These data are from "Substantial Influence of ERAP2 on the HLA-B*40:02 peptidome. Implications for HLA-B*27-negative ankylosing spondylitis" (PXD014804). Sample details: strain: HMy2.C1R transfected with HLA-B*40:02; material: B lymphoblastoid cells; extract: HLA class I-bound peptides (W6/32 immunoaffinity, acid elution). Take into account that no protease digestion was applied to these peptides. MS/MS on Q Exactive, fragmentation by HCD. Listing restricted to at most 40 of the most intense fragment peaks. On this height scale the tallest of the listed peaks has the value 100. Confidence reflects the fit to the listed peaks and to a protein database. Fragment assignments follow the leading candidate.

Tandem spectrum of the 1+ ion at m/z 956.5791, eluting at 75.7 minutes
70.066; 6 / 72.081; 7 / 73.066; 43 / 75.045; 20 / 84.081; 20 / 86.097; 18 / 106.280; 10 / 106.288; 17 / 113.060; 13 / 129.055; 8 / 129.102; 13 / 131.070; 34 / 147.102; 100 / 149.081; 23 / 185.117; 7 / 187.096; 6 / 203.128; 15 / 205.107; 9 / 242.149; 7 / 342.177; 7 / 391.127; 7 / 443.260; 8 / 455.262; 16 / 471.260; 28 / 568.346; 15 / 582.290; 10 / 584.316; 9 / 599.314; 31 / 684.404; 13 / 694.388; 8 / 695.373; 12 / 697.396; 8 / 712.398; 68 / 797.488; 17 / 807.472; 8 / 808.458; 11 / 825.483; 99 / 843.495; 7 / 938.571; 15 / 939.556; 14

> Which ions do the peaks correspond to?
m/z 471.26: b5
m/z 599.31: b6 +Q
m/z 712.40: b7 +L
m/z 825.48: b8 +L
m/z 582.29: b6-NH3
m/z 694.39: b7-H2O
m/z 695.37: b7-NH3
m/z 807.47: b8-H2O
m/z 808.46: b8-NH3
m/z 443.26: a5
m/z 684.40: a7
m/z 797.49: a8
m/z 938.57: parent-H2O
m/z 939.56: parent-NH3
m/z 242.15: int. QL
m/z 342.18: int. GGVQ
m/z 72.08: imm(V)
m/z 84.08: imm(K-NH3)
m/z 86.10: imm(L/I)

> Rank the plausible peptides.
KEGGVQLLL
Probability: 0.99

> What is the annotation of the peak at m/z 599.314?
m/z 599.314, ion b6, the first 6 residues (KEGGVQ), charge 1+.

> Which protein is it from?
Septin-7 (SEPTIN7, Q16181), residues 101 to 109.

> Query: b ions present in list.
b5, b6, b7 and b8.